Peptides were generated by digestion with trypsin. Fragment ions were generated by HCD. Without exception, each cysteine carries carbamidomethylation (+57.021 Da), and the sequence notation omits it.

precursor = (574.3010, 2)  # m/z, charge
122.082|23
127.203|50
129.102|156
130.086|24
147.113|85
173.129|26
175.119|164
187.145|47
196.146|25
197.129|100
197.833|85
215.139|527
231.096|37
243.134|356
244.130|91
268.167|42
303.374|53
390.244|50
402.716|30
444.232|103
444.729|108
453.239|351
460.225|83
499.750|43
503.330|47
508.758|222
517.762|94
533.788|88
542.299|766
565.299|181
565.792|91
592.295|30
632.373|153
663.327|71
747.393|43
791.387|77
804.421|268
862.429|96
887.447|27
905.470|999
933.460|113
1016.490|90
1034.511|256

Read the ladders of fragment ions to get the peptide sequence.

A precursor at m/z 574.3010 with charge 2+ means a neutral mass of 1146.587 Da.

We read the y series from the C-terminus, starting from water plus a proton (19.018):
y1 175.119: +156.101 = R
y3 390.244: +215.125 = perhaps K + S (order unknown)
y4 503.330: +113.086 = L/I
y5 632.373: +129.043 = E
y7 804.421: +172.048 = perhaps D + G (order unknown)
y8 905.470: +101.049 = T
y9 1034.511: +129.041 = E
Spacing between the final y ion and MH+: 113.08 = L/I

Putting the steps together: LET[172.048 Da]EL[215.125 Da]R. This is not a full sequence. Each L may be isoleucine.

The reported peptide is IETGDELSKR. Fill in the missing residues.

172.048 Da is GD, whose residues add up to 172.048.
215.125 Da is SK, whose residues add up to 215.127.
The whole peptide comes to 1146.588 Da, against 1146.587 measured.

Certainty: 99%
Peaks accounted for: 175.12: y1 +R, 390.24: y3 +SK, 503.33: y4 +L, 632.37: y5 +E, 804.42: y7 +GD, 402.72: y7^2, 905.47: y8 +T, 453.24: y8^2, 1034.51: y9 +E, 517.76: y9^2, 243.13: b2 +IE, 444.23: y8-H2O^2, 444.73: y8-NH3^2, 508.76: y9-H2O^2, 215.14: a2, 565.30: parent-H2O^2, 565.79: parent-NH3^2, 231.10: int ET